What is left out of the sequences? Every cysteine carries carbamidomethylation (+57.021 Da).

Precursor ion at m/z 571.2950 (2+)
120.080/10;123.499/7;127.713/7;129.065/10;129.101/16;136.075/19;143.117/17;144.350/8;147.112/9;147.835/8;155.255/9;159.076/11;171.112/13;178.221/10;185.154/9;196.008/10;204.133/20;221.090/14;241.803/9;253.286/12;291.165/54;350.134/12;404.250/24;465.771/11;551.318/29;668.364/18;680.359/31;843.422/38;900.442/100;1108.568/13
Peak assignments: y1+ = 147.112 | y2+ = 204.133 | y3+ = 291.165 | y4+ = 404.250 | y5+ = 551.318 | y6+ = 680.359 | y7+ = 843.422 | y8+ = 900.442 | b2+ = 129.065 | y1-H2O+ = 129.101 | internal-GL-CO = 143.117 | internal-GL = 171.112 | internal-GY = 221.090 | internal-GYE = 350.134 | immonium F = 120.080 | immonium Y = 136.075
First choice: AGLGYEFLSGK - 0.99
PTMs: none
Chemical formula: C53H80N12O16
Precursor mass error: -5.3 ppm
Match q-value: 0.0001
Protein match: Alginate export domain-containing protein (Fjoh_4630, A5FAZ5)
Position in protein: 267-277
Protein's organism: Flavobacterium johnsoniae

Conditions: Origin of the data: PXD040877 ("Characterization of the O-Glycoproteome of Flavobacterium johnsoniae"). Species: Flavobacterium johnsoniae UW101. Sample conditions: strain: UW101; material: soluble fraction; extract: SDS-PAGE gel bands, trypsin digest. Proteolytic enzyme: trypsin. Measurements were performed with Orbitrap Fusion Lumos as the instrument.